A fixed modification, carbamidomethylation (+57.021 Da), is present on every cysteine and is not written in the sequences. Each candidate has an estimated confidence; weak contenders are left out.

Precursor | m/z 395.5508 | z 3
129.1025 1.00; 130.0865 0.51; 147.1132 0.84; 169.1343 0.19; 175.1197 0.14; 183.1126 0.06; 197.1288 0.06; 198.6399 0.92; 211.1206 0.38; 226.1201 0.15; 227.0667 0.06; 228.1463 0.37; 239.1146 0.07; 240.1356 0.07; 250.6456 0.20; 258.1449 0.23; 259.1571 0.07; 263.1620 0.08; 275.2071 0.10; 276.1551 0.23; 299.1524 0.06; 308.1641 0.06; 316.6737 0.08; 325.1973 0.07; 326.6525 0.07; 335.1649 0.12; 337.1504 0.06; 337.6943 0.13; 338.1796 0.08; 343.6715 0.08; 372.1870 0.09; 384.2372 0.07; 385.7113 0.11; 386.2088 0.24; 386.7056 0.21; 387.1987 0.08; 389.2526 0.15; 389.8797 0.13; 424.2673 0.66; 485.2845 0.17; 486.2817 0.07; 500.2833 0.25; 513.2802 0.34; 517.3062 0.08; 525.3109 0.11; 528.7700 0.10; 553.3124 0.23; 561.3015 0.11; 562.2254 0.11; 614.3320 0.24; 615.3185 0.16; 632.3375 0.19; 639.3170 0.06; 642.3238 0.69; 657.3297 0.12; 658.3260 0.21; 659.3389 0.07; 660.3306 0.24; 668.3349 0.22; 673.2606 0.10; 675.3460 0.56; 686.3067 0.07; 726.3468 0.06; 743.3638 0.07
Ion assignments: 147.1132 is y1 | 275.2071 is y2 | 389.2526 is y3 | 517.3062 is y4 | 259.1571 is y4++ | 632.3375 is y5 | 316.6737 is y5++ | 228.1463 is b2 | 325.1973 is b3 | 424.2673 is b4 | 553.3124 is b5 | 668.3349 is b6 | 129.1025 is y1-H2O | 130.0865 is y1-NH3 | 500.2833 is y4-NH3 | 250.6456 is y4-NH3++ | 614.3320 is y5-H2O | 615.3185 is y5-NH3 | 308.1641 is y5-NH3++ | 743.3638 is y6-H2O | 372.1870 is y6-H2O++ | 211.1206 is b2-NH3 | 389.8797 is precursor-NH3+++
Candidate peptides:
* ARPVEDQNKK [confident]
Matched intensity: 48%
Cleavages seen: 8 of 9
Source protein: Ig-like domain-containing protein (LOC127359606, A0A8P4FVP1)
Position in protein: 326-335
Precursor neutral mass: 1183.631 Da
Order taken from the database: A1-R2

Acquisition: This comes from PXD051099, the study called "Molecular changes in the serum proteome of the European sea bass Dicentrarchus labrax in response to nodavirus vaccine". The material is from Dicentrarchus labrax. Conditions of this sample: material: blood serum. Proteins were digested with trypsin. Data were collected on Orbitrap Exploris 480.